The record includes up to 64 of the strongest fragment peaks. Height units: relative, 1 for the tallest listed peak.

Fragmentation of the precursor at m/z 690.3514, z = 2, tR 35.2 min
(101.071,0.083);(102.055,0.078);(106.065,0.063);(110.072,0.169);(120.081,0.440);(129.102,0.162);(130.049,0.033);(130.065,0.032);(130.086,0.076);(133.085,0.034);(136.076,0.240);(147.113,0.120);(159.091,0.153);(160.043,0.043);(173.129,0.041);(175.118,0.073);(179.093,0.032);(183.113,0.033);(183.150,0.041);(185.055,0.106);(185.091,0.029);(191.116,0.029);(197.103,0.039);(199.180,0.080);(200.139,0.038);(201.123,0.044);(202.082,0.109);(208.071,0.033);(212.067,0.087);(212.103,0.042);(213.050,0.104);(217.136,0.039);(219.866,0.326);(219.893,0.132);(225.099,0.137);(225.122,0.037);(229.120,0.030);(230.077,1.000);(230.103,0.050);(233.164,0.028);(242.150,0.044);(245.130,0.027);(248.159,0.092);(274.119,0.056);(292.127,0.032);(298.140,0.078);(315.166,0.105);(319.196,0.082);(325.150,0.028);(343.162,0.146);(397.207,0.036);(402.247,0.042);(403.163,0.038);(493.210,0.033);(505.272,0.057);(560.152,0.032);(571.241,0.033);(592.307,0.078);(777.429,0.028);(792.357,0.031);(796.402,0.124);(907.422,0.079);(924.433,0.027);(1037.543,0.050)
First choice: DNIIQGFSWATK, near certain, 99%
Modified residues: none
Elemental formula: C63H94N16O19
Intensity explained: 57%
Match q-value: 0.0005
Protein: U5 small nuclear ribonucleoprotein component, putative (PF3D7_1003800, Q8IJZ9)
Position in protein: 1030-1041
Protein's organism: Plasmodium falciparum
Peak identities: immonium Q (101.07); immonium F (120.08); y1-H2O (129.10); y1-NH3 (130.09); y1 (147.11); immonium W (159.09); a2 (202.08); b2-H2O (212.07); b2-NH3 (213.05); b2 (230.08); internal IQ (242.15); y2 (248.16); internal SW (274.12); internal GFS (292.13); a3 (315.17); y3 (319.20); b3-H2O (325.15); b3 (343.16); y4 (505.27); y5 (592.31); y7 (796.40); y8-NH3 (907.42); y9 (1037.54)

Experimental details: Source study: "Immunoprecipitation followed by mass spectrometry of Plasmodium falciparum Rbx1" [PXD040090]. Sample source (organism): Plasmodium falciparum 3D7. Experimental condition: genotype: episomal PfRbx1-myc expression; treatment: Myc-Trap immunoprecipitation; extract: anti-Myc immunoprecipitate eluate. Peptides were generated by digestion with trypsin. Fragmentation by HCD; spectra measured on Q Exactive HF.